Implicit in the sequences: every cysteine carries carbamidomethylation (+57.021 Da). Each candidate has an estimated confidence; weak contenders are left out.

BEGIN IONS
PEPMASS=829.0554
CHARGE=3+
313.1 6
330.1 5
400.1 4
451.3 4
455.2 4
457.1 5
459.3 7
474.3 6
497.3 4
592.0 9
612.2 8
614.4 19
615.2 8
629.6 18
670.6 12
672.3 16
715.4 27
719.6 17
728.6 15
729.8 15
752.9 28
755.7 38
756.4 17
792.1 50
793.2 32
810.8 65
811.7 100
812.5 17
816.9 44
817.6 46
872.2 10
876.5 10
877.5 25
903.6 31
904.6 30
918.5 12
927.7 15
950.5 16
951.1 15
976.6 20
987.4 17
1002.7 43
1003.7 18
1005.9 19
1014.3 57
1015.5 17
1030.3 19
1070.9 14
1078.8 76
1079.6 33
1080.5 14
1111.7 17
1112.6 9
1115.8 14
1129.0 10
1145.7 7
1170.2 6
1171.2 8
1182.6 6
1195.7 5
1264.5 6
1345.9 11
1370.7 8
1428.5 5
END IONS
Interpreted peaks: y3 (451.3), y4 (614.4), y5 (715.4), y7 (903.6), y8 (1002.7), y9 (1115.8), y13^2 (755.7), y15^2 (876.5), y16^2 (950.5), y17^2 (1014.3), y18^2 (1078.8), y18^3 (719.6), b3 (330.1), b4 (459.3), b8 (976.6), b11^2 (629.6), b12 (1370.7), b14^2 (792.1), b17-H2O^2 (927.7), y8+i (1003.7)
First choice: DDVEQM(ox)LESGHLLVSTTYFER (prob. 0.99)
Monoisotopic mass: 2484.1479 Da

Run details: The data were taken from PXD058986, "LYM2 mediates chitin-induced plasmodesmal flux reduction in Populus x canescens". The specimen is from Populus tremula x Populus alba. The study asks whether poplar LYM2 paralogs and PcLYM2-2 splice variants are made as proteins and bind chitin. Leaf protein extracts of soil-grown grey poplar were enriched on chitin magnetic beads, and the pull-downs were separated by SDS-PAGE, digested in-gel and analysed by LC-MS/MS; there is no control group. Sample details: strain: INRA 717-1B4; material: leaf; extract: chitin bead affinity pull-down, SDS-PAGE gel slice in-gel tryptic digest. Proteolysis: trypsin. The mass spectrometer was LTQ Orbitrap Velos. Expect fragment mass errors of up to 0.5 m/z.